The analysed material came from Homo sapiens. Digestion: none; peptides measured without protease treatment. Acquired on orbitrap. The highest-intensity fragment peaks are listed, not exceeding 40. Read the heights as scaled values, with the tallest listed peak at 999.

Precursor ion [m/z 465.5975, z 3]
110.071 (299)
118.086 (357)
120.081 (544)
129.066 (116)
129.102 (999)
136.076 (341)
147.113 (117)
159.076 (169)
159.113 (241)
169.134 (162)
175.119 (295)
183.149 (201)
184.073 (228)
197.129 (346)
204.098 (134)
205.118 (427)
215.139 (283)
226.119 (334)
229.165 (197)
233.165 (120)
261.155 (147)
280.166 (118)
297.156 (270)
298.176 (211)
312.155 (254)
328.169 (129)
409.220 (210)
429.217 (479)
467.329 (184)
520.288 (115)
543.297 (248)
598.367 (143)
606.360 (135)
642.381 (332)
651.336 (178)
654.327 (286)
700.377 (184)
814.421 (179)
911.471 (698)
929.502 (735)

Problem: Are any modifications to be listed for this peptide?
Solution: None.

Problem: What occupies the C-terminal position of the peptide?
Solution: Residue: arginine (R).

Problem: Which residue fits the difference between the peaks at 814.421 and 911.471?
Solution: A difference of 97.050 is observed; it matches proline (P), residue mass 97.053.

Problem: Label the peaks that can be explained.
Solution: 120.081: F immonium, 136.076: Y immonium, 175.119: y1, 215.139: a2, 409.220: y3, 520.288: y8^2+, 700.377: y5, 814.421: y6, 911.471: y7

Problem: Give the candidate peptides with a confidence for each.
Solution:
#1 EILKPNYKSFR | 99%